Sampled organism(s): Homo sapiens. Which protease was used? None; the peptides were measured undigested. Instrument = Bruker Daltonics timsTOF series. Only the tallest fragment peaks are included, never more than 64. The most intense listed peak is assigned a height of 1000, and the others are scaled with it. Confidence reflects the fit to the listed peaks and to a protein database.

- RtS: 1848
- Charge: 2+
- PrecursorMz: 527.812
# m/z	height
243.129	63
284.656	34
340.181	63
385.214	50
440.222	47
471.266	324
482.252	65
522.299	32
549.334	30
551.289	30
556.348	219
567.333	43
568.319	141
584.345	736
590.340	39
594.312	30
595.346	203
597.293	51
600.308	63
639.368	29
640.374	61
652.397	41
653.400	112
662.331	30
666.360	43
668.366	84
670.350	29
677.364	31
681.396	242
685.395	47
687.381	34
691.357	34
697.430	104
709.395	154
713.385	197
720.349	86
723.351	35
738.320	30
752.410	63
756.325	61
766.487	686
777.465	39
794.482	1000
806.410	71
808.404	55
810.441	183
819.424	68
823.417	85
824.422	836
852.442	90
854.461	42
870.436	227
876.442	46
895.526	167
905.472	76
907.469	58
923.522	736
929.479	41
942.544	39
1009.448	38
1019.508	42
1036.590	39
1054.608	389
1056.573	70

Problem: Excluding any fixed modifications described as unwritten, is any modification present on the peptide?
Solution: Nope.

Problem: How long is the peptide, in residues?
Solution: Residue count: 9.

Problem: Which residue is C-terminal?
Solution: Leucine or isoleucine (L/I).

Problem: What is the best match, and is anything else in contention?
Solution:
- RKLGELPEI (0.85)

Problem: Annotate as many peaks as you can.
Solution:
- y5, 600.308
- b5, 584.345
- b6, 697.430
- b7, 794.482
- b8, 923.522
- y2-H2O, 243.129
- y3-H2O, 340.181
- y7-H2O, 752.410
- b7-NH3, 777.465
- a5, 556.348
- a7, 766.487
- a8, 895.526
- p, 1054.608

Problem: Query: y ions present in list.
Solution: y5.

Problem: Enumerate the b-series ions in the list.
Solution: b5, b6, b7 and b8.